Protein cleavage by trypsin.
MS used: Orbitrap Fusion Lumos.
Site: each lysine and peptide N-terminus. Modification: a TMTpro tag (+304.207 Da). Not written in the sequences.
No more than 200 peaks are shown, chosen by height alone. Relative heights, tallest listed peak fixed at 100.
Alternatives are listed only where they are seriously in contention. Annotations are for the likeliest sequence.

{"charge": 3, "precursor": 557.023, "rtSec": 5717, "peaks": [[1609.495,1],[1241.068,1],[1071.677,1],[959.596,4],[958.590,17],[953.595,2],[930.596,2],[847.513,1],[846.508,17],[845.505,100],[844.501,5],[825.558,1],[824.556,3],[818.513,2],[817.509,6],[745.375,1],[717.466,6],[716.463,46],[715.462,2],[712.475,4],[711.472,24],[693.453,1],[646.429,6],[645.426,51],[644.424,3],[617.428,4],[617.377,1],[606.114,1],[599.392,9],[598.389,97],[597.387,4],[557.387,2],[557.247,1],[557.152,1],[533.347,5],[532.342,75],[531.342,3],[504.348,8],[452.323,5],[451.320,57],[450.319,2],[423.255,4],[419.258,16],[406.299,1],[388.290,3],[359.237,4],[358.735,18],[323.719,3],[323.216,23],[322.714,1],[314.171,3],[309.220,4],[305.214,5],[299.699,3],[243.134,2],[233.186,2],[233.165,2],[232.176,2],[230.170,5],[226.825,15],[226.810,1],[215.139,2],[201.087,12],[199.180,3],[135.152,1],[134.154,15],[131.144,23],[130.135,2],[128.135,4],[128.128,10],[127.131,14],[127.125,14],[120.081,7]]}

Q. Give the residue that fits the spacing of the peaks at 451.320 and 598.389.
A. Delta = 147.069; match: phenylalanine (F) (residue mass 147.068).

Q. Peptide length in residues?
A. The peptide is 9 residues long.

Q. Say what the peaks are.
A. 845.505 -> b5, 598.389 -> y2, 532.342 -> b2, 451.320 -> y1, 645.426 -> b3, 716.463 -> b4, 711.472 -> y3, 131.144 -> reporter, 958.590 -> b6, 846.508 -> b5 iso1, 419.258 -> b1, 134.154 -> reporter, 127.131 -> reporter, 127.125 -> reporter, 201.087 -> AE internal, 128.128 -> reporter, 599.392 -> y2 iso1, 504.348 -> a2, 120.081 -> F immonium, 817.509 -> a5, 717.466 -> b4 iso1, 646.429 -> b3 iso1, 452.323 -> y1 iso1, 305.214 -> intact tag, 533.347 -> b2 iso1, 617.428 -> a3, 959.596 -> b6 iso1, 128.135 -> reporter, 712.475 -> y3 iso1, 314.171 -> IAE internal, 299.699 -> y2²⁺, 824.556 -> y4, 930.596 -> a6, 953.595 -> y5, 130.135 -> reporter, 243.134 -> EL internal, 215.139 -> EL-CO internal, 818.513 -> a5 iso1, 135.152 -> reporter, 825.558 -> y4 iso1, 1071.677 -> b7, 847.513 -> b5 iso2

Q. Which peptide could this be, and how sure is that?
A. NLIAELLFK (0.99)